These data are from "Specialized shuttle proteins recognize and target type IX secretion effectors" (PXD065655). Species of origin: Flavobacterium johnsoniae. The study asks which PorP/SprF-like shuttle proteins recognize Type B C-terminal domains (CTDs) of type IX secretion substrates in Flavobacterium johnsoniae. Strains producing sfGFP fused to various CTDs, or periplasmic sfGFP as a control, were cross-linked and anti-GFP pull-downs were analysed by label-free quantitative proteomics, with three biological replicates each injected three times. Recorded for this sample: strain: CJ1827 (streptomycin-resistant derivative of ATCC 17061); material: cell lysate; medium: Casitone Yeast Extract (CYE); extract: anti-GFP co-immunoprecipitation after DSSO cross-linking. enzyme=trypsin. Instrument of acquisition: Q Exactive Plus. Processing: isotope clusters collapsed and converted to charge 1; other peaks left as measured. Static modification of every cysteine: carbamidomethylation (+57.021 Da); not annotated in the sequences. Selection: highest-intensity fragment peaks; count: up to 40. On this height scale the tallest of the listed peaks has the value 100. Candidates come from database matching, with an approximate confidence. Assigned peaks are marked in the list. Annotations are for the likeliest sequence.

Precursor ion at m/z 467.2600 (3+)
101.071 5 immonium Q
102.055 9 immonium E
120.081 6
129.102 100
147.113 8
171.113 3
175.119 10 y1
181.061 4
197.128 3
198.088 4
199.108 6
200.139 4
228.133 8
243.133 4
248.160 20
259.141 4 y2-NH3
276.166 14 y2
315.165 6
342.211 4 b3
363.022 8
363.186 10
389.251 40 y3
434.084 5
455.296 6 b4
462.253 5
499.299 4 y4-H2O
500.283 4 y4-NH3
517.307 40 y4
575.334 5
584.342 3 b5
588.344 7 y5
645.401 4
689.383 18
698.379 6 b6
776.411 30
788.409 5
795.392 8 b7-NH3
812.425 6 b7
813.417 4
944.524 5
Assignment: KVNLENNAQITR (prob. 99%)
Formula: C58H102N20O20
Monoisotopic mass: 1398.7579 Da
Precursor mass error: +0.2 ppm
Share of listed intensity explained: 38%
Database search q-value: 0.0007
Neutral mass: 1398.758 Da